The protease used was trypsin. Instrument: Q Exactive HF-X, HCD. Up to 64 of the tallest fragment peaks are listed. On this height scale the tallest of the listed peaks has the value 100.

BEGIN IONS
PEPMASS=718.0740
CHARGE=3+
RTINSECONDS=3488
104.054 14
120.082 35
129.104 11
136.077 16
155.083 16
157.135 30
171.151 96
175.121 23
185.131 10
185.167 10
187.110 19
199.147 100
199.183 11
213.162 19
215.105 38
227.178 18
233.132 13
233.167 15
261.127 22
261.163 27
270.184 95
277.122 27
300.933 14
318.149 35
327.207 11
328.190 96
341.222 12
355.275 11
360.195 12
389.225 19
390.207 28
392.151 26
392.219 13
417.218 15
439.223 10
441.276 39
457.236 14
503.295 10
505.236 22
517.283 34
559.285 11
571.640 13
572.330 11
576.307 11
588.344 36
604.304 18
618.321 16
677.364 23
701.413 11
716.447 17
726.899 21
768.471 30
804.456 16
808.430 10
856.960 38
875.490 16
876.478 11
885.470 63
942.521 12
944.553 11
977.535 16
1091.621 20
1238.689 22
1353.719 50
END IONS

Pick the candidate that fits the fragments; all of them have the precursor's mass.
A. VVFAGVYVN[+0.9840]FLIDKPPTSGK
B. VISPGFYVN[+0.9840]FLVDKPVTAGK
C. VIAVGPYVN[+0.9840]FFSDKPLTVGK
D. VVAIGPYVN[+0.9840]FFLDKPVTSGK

Which one? D, VVAIGPYVN[+0.9840]FFLDKPVTSGK. Match counts for b and y ions: 4 for A, 2 for B, 10 for C and 14 for D.

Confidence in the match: 99%
Fragment assignments: 120.082 F immonium, 129.104 y1-H2O, 136.077 Y immonium, 155.083 int(GP), 157.135 int(AI-CO), 171.151 a2, 185.131 int(AI), 187.110 y2-NH3, 199.147 b2, 215.105 int(VN[+0.9840]), 233.132 int(PY-CO), 233.167 int(FL-CO), 261.127 int(PY), 261.163 int(FL), 270.184 b3, 318.149 int(GPY), 341.222 int(VAIG), 360.195 int(PYV), 392.219 y4, 417.218 int(GPYV), 588.344 y6, 677.364 y12(2+), 726.899 y13(2+), 808.430 y14(2+), 856.960 y15(2+), 885.470 y16(2+), 944.553 y9, 977.535 y18(2+), 1091.621 y10, 1238.689 y11, 1353.719 y12